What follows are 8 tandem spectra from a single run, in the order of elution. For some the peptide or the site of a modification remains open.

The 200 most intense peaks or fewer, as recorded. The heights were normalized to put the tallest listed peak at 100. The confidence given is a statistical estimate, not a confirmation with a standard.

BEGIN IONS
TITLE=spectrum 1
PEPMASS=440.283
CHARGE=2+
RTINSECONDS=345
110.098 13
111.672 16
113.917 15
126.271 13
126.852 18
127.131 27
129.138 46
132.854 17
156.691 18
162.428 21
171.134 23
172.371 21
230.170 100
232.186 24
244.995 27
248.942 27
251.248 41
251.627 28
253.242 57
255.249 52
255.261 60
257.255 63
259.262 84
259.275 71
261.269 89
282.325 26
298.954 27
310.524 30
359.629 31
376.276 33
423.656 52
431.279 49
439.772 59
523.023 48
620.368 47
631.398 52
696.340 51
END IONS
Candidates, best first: none found

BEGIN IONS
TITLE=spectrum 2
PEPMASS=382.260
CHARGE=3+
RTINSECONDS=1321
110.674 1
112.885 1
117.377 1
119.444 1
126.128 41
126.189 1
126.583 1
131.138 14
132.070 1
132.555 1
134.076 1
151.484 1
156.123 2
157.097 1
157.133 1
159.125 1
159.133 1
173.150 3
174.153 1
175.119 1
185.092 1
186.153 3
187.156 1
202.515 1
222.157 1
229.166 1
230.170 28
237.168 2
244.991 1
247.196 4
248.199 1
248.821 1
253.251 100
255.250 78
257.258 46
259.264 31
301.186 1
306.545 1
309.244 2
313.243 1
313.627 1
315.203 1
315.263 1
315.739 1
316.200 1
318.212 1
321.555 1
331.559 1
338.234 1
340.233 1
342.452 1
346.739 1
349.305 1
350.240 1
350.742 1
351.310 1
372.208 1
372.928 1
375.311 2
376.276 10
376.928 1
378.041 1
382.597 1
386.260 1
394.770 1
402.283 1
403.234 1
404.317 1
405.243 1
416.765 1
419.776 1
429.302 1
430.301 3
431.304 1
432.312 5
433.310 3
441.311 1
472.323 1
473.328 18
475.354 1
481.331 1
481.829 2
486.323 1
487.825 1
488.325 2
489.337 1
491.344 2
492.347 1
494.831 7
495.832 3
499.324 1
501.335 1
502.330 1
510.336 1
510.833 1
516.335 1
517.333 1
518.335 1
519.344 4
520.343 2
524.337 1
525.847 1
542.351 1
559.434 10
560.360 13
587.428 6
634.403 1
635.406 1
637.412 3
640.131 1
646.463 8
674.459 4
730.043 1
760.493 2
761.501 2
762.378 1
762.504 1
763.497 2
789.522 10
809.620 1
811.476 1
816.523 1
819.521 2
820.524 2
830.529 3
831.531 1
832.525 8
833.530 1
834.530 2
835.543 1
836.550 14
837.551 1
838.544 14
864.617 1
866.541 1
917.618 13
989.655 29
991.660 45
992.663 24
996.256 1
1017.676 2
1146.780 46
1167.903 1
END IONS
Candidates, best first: no reliable match

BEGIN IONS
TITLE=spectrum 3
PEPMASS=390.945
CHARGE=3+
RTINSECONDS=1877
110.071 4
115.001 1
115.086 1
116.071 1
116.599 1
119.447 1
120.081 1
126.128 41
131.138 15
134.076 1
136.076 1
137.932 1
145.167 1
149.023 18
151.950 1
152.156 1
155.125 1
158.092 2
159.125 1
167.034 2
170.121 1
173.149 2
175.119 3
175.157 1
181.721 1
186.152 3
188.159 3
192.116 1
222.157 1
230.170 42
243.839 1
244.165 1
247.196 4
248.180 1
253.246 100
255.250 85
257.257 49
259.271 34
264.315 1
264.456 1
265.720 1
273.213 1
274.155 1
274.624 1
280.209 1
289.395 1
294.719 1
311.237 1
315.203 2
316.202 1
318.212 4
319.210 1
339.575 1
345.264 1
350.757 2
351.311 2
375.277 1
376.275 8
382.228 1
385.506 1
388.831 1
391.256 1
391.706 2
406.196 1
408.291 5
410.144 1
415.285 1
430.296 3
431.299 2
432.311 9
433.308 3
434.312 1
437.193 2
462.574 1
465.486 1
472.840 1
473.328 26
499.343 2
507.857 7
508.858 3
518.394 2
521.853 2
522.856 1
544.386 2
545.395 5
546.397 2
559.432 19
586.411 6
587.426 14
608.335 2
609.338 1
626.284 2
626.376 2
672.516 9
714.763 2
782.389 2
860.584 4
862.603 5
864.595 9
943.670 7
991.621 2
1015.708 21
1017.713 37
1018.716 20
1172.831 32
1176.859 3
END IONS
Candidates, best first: unassigned

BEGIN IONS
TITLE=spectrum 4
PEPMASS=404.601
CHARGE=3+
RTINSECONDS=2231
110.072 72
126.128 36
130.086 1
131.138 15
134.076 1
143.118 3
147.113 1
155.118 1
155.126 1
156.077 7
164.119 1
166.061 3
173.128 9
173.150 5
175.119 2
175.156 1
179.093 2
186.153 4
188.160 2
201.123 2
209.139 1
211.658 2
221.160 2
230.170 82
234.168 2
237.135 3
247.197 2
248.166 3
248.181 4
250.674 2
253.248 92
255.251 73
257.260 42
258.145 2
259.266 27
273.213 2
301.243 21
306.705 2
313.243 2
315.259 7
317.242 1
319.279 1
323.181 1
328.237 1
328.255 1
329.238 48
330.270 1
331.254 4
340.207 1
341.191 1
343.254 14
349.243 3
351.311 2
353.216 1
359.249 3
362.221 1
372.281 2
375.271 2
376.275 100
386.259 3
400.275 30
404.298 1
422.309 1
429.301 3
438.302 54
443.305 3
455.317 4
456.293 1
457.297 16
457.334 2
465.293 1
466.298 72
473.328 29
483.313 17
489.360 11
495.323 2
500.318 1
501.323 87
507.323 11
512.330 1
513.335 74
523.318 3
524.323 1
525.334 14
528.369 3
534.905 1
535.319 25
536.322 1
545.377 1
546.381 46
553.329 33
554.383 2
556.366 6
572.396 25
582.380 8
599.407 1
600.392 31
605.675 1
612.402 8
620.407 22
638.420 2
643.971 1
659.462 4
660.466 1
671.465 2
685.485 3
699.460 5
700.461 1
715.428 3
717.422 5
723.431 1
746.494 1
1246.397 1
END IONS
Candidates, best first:
#1 (+229.16)-VHSLGLK(+229.16) [0.90]
Calculated mass: 1210.7803 Da
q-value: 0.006
Annotation: 376.275 y1, 230.170 intact tag, 466.298 b2, 110.072 immonium H, 438.302 a2, 329.238 b1, 546.381 y3, 126.128 tag reporter, 553.329 b3, 535.319 b3-H2O, 301.243 a1, 131.138 tag reporter, 525.334 a3, 489.360 y2, 659.462 y4, 528.369 y3-H2O, 359.249 y1-NH3, 258.145 internal SLG, 723.431 b5, 746.494 y5, 362.221 b5²⁺, 353.216 b5-H2O²⁺, 660.466 y4 M+1, 536.322 b3-H2O M+1
Probable co-eluting peptide: (+229.16)-LGTVVHK(+229.16)/3 at m/z 404.60, with 400.275 b2, 501.323 b3, 513.335 y2, 600.392 b4, 612.402 y3, 699.460 b5

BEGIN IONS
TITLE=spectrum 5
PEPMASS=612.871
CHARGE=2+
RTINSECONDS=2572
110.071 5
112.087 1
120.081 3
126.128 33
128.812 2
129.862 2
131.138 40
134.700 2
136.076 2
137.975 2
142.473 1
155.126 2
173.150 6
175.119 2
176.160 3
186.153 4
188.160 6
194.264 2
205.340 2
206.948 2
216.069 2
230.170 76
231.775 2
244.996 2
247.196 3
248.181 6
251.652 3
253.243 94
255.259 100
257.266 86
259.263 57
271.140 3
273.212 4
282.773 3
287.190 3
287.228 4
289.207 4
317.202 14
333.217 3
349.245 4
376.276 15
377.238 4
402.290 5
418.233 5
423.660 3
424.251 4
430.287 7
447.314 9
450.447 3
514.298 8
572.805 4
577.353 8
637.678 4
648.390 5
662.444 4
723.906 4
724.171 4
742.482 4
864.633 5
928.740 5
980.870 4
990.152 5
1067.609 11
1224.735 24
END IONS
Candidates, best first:
#1 (+229.16)-SIFANSK(+229.16) [0.55]
Annotation: 230.170 intact tag, 131.138 tag reporter, 126.128 tag reporter, 1224.735 precursor, 376.276 y1, 317.202 b1, 577.353 b3, 430.287 b2, 402.290 a2, 648.390 b4, 289.207 a1, 120.081 immonium F

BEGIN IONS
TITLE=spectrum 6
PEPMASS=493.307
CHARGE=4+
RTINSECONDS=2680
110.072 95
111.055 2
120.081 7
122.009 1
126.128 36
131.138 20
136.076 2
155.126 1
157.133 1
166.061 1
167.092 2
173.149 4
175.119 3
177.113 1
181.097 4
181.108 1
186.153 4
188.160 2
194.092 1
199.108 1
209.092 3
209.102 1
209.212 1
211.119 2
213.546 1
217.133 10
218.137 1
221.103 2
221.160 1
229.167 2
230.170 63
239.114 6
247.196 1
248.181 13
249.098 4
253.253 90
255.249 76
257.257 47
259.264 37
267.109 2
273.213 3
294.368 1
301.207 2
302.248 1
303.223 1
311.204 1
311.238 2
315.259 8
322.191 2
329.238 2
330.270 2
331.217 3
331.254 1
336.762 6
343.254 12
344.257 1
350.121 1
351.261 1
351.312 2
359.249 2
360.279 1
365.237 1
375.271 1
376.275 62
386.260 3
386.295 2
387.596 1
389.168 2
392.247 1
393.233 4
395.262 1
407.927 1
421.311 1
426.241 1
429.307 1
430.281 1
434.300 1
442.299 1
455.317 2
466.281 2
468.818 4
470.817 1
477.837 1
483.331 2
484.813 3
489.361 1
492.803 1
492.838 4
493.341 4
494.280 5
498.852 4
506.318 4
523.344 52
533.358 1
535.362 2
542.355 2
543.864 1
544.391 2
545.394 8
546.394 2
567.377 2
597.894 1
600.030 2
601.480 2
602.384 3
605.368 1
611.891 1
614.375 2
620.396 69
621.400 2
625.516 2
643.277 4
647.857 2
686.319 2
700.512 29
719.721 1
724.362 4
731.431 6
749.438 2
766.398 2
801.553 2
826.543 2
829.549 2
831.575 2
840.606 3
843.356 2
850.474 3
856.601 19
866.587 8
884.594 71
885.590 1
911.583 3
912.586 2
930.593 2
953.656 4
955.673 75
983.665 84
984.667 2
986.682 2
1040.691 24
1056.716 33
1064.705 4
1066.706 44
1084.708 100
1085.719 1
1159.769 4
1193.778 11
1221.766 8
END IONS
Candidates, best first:
#1 (+229.16)-IK(+229.16)PSVTHEPFK(+229.16) [0.99]
Calculated mass: 1969.1969 Da
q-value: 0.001
Annotation: 1084.708 b6, 110.072 immonium H, 983.665 b5, 955.673 a5, 884.594 b4, 620.396 y3, 230.170 intact tag, 376.275 y1, 523.344 y2, 1066.706 b6-H2O, 126.128 tag reporter, 1056.716 a6, 700.512 b2, 131.138 tag reporter, 856.601 a4, 343.254 b1, 1193.778 a7, 315.259 a1, 866.587 b4-H2O, 1221.766 b7, 120.081 immonium F, 731.431 y4-H2O, 239.114 internal TH, 249.098 internal HE-H2O, 506.318 y2-NH3, 602.384 b7-H2O²⁺, 621.400 y3 M+1, 984.667 b5 M+1, 267.109 internal HE, 483.331 b5-H2O²⁺, 749.438 y4, 455.317 internal K(+229.16)P, 211.119 internal TH-CO, 359.249 y1-NH3, 221.103 internal TH-H2O, 407.927 b7³⁺, 885.590 b4 M+1, 344.257 b1 M+1, 1085.719 b6 M+1

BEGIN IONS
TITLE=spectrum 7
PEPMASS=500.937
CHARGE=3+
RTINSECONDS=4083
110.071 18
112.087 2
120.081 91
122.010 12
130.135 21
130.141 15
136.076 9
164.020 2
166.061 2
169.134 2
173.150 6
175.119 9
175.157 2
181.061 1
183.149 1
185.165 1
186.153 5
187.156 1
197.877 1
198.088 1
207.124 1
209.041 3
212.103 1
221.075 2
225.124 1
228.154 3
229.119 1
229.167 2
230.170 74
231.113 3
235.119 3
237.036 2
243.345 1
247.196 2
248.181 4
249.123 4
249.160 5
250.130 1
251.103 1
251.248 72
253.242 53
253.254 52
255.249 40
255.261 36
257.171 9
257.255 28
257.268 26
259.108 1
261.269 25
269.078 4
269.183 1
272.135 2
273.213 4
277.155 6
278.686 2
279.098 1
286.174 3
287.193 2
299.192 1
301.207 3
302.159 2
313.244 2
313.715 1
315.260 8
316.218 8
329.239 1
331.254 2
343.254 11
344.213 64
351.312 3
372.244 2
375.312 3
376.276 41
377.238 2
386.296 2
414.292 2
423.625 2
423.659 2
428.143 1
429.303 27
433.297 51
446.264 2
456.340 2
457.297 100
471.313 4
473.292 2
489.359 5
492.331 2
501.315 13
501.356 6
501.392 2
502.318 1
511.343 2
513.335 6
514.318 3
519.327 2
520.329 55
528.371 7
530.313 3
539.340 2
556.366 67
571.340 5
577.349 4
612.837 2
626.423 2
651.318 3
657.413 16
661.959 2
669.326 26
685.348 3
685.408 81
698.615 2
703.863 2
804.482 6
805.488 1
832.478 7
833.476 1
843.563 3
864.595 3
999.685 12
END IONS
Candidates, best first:
#1 [+229.1629]-NLVEFC[+45.9877]SGK[+229.1629] [0.90]
Annotation: 457.297 b2, 120.081 immonium F, 685.408 b4, 230.170 intact tag, 556.366 b3, 344.213 b1, 520.329 y3, 433.297 y2, 376.276 y1, 429.303 a2, 669.326 y4, 130.135 tag reporter, 657.413 a4, 130.141 tag reporter, 316.218 a1, 832.478 b5, 528.371 a3, 804.482 a5, 209.041 internal C[+45.9877]S-CO, 651.318 y4-H2O, 539.340 b3-NH3, 237.036 internal C[+45.9877]S, 805.488 a5 M+1, 229.119 internal VE, 502.318 y3-H2O, 833.476 b5 M+1

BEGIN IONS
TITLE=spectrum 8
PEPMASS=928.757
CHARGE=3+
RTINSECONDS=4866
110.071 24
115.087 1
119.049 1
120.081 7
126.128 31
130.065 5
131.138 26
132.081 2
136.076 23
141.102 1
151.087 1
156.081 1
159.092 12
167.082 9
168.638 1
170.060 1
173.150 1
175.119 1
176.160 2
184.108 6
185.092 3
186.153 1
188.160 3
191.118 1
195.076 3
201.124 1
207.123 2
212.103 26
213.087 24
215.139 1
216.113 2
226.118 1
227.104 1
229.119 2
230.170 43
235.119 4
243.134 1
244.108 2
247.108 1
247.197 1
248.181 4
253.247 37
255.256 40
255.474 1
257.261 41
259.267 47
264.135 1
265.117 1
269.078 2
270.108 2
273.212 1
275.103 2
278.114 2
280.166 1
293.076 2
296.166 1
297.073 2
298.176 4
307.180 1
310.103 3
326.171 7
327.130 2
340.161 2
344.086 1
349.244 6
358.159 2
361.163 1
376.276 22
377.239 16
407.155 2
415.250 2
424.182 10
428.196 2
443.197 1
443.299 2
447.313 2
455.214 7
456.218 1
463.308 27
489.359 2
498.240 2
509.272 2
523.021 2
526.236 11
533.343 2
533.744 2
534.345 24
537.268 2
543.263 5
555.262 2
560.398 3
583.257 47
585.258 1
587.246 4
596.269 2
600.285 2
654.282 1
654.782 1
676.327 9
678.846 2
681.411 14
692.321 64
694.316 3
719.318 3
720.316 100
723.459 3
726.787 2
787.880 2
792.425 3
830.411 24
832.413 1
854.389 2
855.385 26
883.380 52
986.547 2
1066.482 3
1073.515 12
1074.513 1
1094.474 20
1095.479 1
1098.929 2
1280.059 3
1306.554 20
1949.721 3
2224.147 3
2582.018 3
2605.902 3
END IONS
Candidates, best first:
#1 [+229.1629]-FC[+45.9877]GHYPNPDIEYGWC[+45.9877]FASK[+229.1629] [0.90]
Annotation: 720.316 b4, 692.321 a4, 883.380 b5, 583.257 b3, 230.170 intact tag, 126.128 tag reporter, 463.308 y2, 212.103 internal PN, 131.138 tag reporter, 855.385 a5, 213.087 internal PD, 534.345 y3, 110.071 immonium H, 830.411 y5, 136.076 immonium Y, 376.276 y1, 1306.554 b9, 1094.474 b7, 377.239 b1, 681.411 y4, 159.092 immonium W, 1073.515 y7, 526.236 b2, 424.182 internal PNPD, 326.171 internal PDI, 120.081 immonium F, 455.214 internal PDIE, 349.244 a1, 184.108 internal PN-CO, 185.092 internal PD-CO, 1066.482 a7, 555.262 a3, 229.119 internal DI, 297.073 internal C[+45.9877]F, 244.108 internal GW, 498.240 a2, 358.159 internal DIE, 269.078 internal C[+45.9877]F-CO, 596.269 b8²⁺, 216.113 internal GW-CO, 537.268 internal PNPDI, 327.130 internal NPD, 456.218 internal PDIE M+1, 201.124 internal DI-CO, 344.086 internal C[+45.9877]GH, 243.134 internal IE, 215.139 internal IE-CO, 1074.513 y7 M+1, 1095.479 b7 M+1

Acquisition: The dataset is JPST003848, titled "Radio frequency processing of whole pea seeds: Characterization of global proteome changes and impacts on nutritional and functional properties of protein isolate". The sample analysed here came from Lathyrus oleraceus subsp. oleraceus. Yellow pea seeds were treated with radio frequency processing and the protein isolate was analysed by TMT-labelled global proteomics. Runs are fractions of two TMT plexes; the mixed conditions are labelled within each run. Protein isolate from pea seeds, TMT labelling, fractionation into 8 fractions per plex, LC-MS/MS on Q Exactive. The sample: material: seed protein isolate. Peptides were produced with trypsin as the protease. The measurements were made on Q Exactive.